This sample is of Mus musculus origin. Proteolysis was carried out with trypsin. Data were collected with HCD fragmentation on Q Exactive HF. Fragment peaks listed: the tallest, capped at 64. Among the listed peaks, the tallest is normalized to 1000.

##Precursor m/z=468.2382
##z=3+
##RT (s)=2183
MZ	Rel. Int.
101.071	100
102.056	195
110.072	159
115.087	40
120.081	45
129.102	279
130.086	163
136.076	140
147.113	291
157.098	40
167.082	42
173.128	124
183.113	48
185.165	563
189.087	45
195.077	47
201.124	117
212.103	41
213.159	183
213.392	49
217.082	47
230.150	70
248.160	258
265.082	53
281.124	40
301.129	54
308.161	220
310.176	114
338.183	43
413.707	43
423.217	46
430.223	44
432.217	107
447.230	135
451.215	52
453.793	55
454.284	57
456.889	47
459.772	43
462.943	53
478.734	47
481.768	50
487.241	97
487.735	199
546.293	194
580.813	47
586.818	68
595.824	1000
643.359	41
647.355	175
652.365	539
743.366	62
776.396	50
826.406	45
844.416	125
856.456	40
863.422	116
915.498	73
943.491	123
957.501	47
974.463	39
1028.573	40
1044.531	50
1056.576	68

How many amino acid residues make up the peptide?
Its length is 12 residues.

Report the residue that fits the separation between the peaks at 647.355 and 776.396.
The residue matching the gap of 129.041 is glutamate (E), residue mass 129.043.

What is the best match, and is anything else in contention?
NPSLQSETVHYK (prob. 0.99)

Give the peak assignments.
147.113 (y1); 310.176 (y2); 447.230 (y3); 546.293 (y4); 647.355 (y5); 776.396 (y6); 863.422 (y7); 432.217 (y7 2+); 430.223 (y11 3+); 212.103 (b2); 129.102 (y1-H2O); 130.086 (y1-NH3); 423.217 (y7-H2O 2+); 974.463 (y8-NH3); 487.241 (y8-H2O 2+); 487.735 (y8-NH3 2+); 195.077 (b2-NH3); 281.124 (b3-H2O); 338.183 (internal TVH); 101.071 (immonium Q); 102.056 (immonium E); 110.072 (immonium H); 136.076 (immonium Y)